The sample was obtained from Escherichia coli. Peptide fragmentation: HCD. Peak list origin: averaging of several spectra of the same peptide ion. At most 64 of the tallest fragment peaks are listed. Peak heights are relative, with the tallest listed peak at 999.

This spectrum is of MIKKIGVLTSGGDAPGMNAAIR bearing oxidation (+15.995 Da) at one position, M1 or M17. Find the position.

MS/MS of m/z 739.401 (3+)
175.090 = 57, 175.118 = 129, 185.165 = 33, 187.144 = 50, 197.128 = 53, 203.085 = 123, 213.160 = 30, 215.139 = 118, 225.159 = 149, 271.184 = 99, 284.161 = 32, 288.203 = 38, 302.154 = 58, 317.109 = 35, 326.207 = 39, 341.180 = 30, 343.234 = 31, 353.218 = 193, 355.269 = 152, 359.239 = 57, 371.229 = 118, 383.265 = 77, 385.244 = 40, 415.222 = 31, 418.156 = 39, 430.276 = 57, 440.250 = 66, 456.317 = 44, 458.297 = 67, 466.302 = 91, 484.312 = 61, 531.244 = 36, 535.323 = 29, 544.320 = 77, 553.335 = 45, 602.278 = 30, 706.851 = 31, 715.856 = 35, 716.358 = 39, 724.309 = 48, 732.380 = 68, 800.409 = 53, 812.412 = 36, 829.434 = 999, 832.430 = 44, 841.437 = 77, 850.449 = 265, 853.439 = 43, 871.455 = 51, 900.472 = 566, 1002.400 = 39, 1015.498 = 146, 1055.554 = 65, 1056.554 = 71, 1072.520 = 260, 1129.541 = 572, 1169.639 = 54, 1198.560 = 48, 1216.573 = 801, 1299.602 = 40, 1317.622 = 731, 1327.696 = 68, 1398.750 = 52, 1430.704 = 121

The location is M1: M[+15.9949]IKKIGVLTSGGDAPGMNAAIR. What is seen for y8 at 829.434, y13 at 1216.573 and y14 at 1317.622 fits M1 and does not fit M17.

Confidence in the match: high, 99%
Peak assignments:
| m/z | ion |
|---|---|
| 175.118 | y1 |
| 185.165 | int(VL-CO) |
| 187.144 | int(LT-CO) |
| 197.128 | b2-CH4SO |
| 213.160 | int(VL) |
| 215.139 | int(LT) |
| 288.203 | y2 |
| 317.109 | int(SGGD) |
| 359.239 | y3 |
| 371.229 | int(GVLT) |
| 383.265 | int(IGVL) |
| 415.222 | y8²⁺ |
| 430.276 | y4 |
| 535.323 | b10-H2O²⁺ |
| 544.320 | y5 |
| 706.851 | y15-H2O²⁺ |
| 715.856 | y15²⁺ |
| 716.358 | y15²⁺ iso1 |
| 732.380 | y7 |
| 812.412 | y8-NH3 |
| 829.434 | y8 |
| 841.437 | y18-H2O²⁺ |
| 850.449 | y18²⁺ |
| 900.472 | y9 |
| 1015.498 | y10 |
| 1072.520 | y11 |
| 1129.541 | y12 |
| 1198.560 | y13-H2O |
| 1216.573 | y13 |
| 1299.602 | y14-H2O |
| 1317.622 | y14 |
| 1430.704 | y15 |